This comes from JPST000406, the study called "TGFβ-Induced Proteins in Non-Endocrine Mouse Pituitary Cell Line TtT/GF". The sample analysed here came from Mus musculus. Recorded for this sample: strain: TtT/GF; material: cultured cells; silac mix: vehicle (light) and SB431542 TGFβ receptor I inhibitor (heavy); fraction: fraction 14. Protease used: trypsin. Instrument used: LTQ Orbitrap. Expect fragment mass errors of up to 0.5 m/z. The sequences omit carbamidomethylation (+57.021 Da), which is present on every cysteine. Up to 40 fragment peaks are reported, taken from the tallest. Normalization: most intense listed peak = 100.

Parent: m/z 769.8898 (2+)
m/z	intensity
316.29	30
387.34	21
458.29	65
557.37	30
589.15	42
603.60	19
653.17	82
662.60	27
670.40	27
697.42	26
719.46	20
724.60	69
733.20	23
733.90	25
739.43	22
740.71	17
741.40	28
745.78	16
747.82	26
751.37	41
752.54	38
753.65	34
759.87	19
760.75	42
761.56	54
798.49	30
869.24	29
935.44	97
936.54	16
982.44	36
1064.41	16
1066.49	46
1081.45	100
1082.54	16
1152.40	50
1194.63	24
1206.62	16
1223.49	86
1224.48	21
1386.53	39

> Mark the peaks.
y2 +YK[Label:13C(6)] = 316.29 | y3 +A = 387.34 | y4 +A = 458.29 | y5 +V = 557.37 | y6 +L = 670.40 | y7 +Q = 798.49 | y8 +H = 935.44 | y9 +M = 1066.49 | y10 +Q = 1194.63 | y11++ +E = 662.60 | y12++ +N = 719.46 | b6 = 741.40 | b7 +Q = 869.24 | b8 +L = 982.44 | b9 +V = 1081.45 | b10 +A = 1152.40 | b11 +A = 1223.49 | b12 +Y = 1386.53 | b9-NH3 = 1064.41 | b11-NH3 = 1206.62 | precursor-H2O++ = 760.75 | y8 iso1 = 936.54 | b9 iso1 = 1082.54 | b11 iso1 = 1224.48

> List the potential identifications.
- TNEQMHQLVAAYK[Label:13C(6)], 0.99

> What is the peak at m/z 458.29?
The peak at m/z 458.29 is assigned to y4, which represents the last 4 residues (AAYK), charge 1+.

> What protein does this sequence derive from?
Annexin A6 (Anxa6, P14824), residues 123 to 135; the same sequence is also encoded elsewhere (other genes: 1).

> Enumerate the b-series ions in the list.
b6, b7, b8, b9, b10, b11 and b12.

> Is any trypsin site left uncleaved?
Zero.